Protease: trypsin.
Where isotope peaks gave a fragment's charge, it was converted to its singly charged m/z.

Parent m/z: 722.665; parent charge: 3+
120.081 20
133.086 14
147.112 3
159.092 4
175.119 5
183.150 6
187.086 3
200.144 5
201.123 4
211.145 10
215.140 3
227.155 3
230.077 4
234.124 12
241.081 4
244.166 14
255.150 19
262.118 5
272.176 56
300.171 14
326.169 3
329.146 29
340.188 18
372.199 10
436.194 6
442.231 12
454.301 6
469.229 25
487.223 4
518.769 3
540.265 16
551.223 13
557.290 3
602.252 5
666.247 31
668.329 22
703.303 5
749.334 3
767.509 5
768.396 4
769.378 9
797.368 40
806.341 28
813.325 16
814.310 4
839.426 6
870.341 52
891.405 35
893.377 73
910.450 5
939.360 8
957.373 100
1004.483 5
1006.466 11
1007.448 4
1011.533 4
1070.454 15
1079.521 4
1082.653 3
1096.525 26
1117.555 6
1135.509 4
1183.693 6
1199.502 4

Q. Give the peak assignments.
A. y1 +R at 175.12, y3 +M[+15.9949]N at 436.19, y4 +D at 551.22, y5 +D at 666.25, y6 +F at 813.33, y7 +G at 870.34, y8 +S at 957.37, y9 +I at 1070.45, y10 +E at 1199.50, b2 +WL at 300.17, b6 at 768.40, b7 +A at 839.43, b9 +QE at 1096.53, y3-64 at 372.20, y4-64 at 487.22, y5-64 at 602.25, y7-64 at 806.34, y8-64 at 893.38, y8-18 at 939.36, b9-17 at 1079.52, a2 at 272.18, internal LP-28 at 183.15, internal IS at 201.12, internal LP at 211.15, internal EAQ at 329.15, internal PLE at 340.19, internal AQEI at 442.23, internal PLEE at 469.23, internal PLEEA at 540.27, internal PLEEAQ at 668.33, imm. F at 120.08, imm. W at 159.09

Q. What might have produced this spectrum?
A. WLPLEEAQEISGFDDM[+15.9949]NR
ID confidence: firm, 99%